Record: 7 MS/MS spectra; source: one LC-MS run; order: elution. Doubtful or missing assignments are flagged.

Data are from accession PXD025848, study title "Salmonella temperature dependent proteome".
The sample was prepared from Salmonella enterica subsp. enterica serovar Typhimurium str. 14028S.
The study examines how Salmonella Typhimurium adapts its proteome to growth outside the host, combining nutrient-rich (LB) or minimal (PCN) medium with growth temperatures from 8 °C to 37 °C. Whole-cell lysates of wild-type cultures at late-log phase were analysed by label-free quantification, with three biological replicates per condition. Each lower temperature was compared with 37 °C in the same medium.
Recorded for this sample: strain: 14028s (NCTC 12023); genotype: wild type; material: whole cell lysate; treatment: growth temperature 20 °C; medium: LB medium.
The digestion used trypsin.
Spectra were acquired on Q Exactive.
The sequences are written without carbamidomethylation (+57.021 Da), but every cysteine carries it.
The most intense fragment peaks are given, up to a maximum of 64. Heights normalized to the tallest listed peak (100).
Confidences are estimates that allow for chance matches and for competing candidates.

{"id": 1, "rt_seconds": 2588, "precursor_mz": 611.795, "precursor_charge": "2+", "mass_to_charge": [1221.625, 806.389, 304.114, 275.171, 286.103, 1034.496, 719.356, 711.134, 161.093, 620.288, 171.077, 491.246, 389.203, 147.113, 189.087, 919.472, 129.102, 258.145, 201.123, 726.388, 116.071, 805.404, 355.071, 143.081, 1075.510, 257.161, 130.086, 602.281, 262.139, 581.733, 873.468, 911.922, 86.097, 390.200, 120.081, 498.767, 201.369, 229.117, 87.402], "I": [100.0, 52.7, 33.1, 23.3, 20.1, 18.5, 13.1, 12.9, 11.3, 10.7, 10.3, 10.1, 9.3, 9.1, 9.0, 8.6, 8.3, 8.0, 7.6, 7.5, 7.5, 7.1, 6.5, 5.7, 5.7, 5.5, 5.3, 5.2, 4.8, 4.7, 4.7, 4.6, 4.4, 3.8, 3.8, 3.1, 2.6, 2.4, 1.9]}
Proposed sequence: STDISVETN[Deamidated]QK [0.99]
Cleavages seen: 9 of 10 | Order not fixed by the main ion series: S1-T2
Ions assigned: 806.389 (y7) | 304.114 (b3) | 275.171 (y2) | 286.103 (b3-H2O) | 1034.496 (y9) | 719.356 (y6) | 161.093 (a2) | 620.288 (y5) | 171.077 (b2-H2O) | 491.246 (y4) | 147.113 (y1) | 189.087 (b2) | 919.472 (y8) | 129.102 (y1-H2O) | 258.145 (y2-NH3) | 201.123 (int IS) | 257.161 (y2-H2O) | 130.086 (y1-NH3) | 602.281 (y5-H2O) | 86.097 (Imm-L/I) | 390.200 (y3) | 229.117 (int DI)

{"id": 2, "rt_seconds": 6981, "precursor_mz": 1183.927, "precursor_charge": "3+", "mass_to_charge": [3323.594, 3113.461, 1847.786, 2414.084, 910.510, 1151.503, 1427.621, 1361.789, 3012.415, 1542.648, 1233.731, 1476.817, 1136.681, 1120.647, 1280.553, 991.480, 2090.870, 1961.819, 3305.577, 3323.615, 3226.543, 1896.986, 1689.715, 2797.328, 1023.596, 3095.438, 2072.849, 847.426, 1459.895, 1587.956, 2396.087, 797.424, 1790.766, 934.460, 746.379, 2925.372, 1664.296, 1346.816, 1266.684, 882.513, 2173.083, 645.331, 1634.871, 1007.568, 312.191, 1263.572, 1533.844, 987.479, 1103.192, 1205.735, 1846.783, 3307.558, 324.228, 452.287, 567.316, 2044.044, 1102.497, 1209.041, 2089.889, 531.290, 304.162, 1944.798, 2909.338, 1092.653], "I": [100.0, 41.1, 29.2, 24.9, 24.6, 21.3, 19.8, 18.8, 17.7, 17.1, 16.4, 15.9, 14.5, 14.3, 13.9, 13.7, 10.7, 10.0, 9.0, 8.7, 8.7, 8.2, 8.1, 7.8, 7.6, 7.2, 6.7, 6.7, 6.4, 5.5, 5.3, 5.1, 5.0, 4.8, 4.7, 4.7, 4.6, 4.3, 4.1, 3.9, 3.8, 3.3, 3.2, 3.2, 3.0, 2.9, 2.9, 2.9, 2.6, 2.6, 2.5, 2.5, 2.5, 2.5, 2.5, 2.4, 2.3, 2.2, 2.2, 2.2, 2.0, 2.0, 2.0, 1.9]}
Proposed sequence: LIPITSQNRIPLLQN[Deamidated]GTFDFECGSTTNNLER [0.95]
Cleavages seen: 26 of 30 | Order not fixed by the main ion series: N8-R9, N28-L29, E30-R31
Ions assigned: 3323.594 (y29) | 3113.461 (y27) | 1847.786 (y16) | 2414.084 (y21) | 1151.503 (y10) | 1427.621 (y12) | 3012.415 (y26) | 1542.648 (y13) | 1233.731 (b11) | 1136.681 (b10) | 1280.553 (y11) | 991.480 (y9) | 2090.870 (y18) | 3305.577 (y29-H2O) | 3226.543 (y28) | 1689.715 (y14) | 2797.328 (y24) | 1023.596 (b9) | 3095.438 (y27-H2O) | 2072.849 (y18-H2O) | 847.426 (y7) | 1459.895 (b13) | 1587.956 (b14) | 2396.087 (y21-H2O) | 1790.766 (y15) | 934.460 (y8) | 746.379 (y6) | 2925.372 (y25) | 1346.816 (b12) | 645.331 (y5) | 312.191 (int PIT) | 1205.735 (a11) | 324.228 (b3) | 452.287 (int PLLQ) | 567.316 (int PLLQN[Deamidated]) | 531.290 (y4) | 304.162 (y2) | 1944.798 (y17-H2O)

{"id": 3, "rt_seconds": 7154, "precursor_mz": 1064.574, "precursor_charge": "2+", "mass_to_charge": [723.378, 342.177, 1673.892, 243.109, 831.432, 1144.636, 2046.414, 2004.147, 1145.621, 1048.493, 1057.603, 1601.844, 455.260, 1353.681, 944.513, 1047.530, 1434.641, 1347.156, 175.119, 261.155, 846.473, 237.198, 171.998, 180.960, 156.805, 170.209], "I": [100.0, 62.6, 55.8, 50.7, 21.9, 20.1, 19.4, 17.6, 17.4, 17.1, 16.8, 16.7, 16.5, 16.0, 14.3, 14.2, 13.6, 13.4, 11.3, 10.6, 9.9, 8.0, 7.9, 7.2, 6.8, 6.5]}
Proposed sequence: [Carbamyl]-AQVINTNSLSLLTQNNLNK [0.40]
Ions assigned: 342.177 (b3) | 1673.892 (y15) | 243.109 (b2) | 831.432 (y7) | 1144.636 (y10) | 1057.603 (y9) | 455.260 (b4) | 944.513 (y8) | 261.155 (y2)

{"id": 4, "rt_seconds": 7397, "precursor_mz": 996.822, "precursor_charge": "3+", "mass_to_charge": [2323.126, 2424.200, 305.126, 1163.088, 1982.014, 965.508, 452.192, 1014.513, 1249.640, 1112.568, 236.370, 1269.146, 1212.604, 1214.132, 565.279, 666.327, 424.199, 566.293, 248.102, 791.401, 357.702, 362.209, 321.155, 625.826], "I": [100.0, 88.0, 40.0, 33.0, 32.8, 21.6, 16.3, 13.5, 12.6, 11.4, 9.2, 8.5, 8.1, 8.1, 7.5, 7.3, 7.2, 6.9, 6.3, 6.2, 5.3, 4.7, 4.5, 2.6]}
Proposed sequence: [Carbamyl]-GFGFITPEDGSKDVFVHFSAIQTNGFK [0.40]
Ions assigned: 2323.126 (y21) | 2424.200 (y22) | 305.126 (b3) | 1982.014 (y18) | 965.508 (y9) | 452.192 (b4) | 1249.640 (y11) | 1112.568 (y10) | 1269.146 (y23++) | 1212.604 (y22++) | 565.279 (b5) | 666.327 (b6) | 424.199 (a4) | 566.293 (y5) | 248.102 (b2) | 362.209 (int FIT)

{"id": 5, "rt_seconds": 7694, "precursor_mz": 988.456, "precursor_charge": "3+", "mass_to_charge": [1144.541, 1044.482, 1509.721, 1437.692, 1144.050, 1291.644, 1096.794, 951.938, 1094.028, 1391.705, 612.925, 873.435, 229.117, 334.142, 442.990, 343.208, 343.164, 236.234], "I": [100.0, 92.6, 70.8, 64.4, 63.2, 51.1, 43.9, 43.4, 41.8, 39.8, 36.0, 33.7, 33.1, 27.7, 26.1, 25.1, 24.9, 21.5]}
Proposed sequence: DLNDFATVNATYEAFFTEHN[Deamidated]ATFPAR [0.70]
Ions assigned: 1144.541 (y10) | 1044.482 (y18++) | 1509.721 (y13) | 951.938 (y16++) | 1094.028 (y19++) | 229.117 (b2) | 334.142 (int DFA) | 343.208 (y3) | 343.164 (b3)

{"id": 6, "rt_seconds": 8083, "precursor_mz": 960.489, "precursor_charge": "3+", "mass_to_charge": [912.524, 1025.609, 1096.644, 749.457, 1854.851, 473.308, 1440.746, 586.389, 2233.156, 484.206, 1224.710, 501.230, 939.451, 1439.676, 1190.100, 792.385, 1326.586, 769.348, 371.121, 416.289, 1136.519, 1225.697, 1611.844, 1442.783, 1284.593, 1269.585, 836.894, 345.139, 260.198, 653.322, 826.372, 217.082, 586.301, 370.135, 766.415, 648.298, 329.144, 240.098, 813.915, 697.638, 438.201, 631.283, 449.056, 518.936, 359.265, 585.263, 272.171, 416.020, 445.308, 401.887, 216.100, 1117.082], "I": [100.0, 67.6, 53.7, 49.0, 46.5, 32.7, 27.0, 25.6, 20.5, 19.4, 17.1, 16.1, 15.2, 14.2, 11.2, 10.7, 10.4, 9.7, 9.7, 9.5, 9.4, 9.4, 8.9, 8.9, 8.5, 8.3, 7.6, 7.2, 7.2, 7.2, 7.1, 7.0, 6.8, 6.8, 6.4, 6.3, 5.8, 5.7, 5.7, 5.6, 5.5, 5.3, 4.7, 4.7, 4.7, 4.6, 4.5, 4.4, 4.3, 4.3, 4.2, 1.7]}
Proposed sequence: N[Deamidated]GTNLFSGDKYAGLSEQALYYIGGVIK [0.80] or NGTN[Deamidated]LFSGDKYAGLSEQALYYIGGVIK [0.10]
The site of the modification is ambiguous.
Ions assigned for the leading candidate: 912.524 (y8) | 1025.609 (y9) | 1096.644 (y10) | 749.457 (y7) | 1854.851 (b18) | 473.308 (y5) | 1440.746 (y13) | 586.389 (y6) | 484.206 (b5-NH3) | 1224.710 (y11) | 501.230 (b5) | 1439.676 (b14) | 1190.100 (y22++) | 1326.586 (b13) | 371.121 (b4-NH3) | 416.289 (y4) | 1269.585 (b12) | 345.139 (int SEQ) | 260.198 (y2) | 217.082 (int SE) | 370.135 (b4-H2O) | 648.298 (b6) | 329.144 (int EQA) | 631.283 (b6-NH3) | 359.265 (y3) | 216.100 (int TN)

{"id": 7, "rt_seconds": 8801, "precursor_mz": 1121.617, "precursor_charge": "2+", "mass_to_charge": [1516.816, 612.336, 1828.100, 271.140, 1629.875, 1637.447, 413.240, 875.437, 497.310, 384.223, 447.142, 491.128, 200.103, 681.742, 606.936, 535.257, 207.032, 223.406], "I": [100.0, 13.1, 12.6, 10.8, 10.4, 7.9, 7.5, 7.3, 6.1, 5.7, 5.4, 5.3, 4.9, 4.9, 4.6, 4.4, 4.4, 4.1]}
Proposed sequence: AQALLDIPMLEQYIELVGPK at M+1 [0.90]
Cleavages seen: 6 of 19 | Order not fixed by the main ion series: A1-Q2, P8-K20
Ions assigned: 1516.816 (y13) | 612.336 (b6) | 271.140 (b3) | 1629.875 (y14) | 413.240 (int ALLD) | 497.310 (b5) | 384.223 (b4) | 200.103 (b2)